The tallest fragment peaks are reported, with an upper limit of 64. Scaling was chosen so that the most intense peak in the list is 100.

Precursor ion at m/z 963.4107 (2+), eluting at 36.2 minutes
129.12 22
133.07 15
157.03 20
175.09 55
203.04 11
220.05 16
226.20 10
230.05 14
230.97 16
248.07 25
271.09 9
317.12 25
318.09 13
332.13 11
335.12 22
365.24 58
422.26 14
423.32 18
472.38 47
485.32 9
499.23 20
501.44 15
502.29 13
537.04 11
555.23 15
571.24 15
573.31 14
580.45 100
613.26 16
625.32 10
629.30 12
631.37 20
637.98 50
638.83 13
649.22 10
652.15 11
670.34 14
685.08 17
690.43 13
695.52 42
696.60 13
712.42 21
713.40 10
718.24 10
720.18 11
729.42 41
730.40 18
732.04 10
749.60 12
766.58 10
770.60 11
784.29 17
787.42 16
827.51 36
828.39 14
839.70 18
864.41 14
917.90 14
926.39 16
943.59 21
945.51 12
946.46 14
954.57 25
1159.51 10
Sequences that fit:
#1 C(cam)SSSDDDTDVDVEGLRR: secure
Modified residues: carbamidomethylation on C1; Molecular formula: C73H120N24O35S; Theoretical neutral mass: 1924.8069 Da; Error: -0.0 ppm; Bond coverage: 10 of 16; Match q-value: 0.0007; Neutral mass: 1924.807 Da
Assignments: 580.45 = y10^2 | 175.09 = y1 | 637.98 = y11^2 | 472.38 = y8^2 | 695.52 = y12^2 | 729.42 = y6 | 248.07 = b2 | 317.12 = b3-H2O | 954.57 = precursor-H2O^2 | 335.12 = b3 | 943.59 = y8 | 712.42 = y6-NH3 | 730.40 = y6 isotope | 220.05 = a2 | 501.44 = y4 | 133.07 = a1 | 422.26 = b4 | 230.05 = b2-H2O | 537.04 = b5 | 652.15 = b6 | 713.40 = y6-NH3 isotope | 1159.51 = y10

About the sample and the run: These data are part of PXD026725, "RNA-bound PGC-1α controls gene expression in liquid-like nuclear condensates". Sample: Mus musculus. The digestion used trypsin. Fragment tolerance: 0.5 m/z.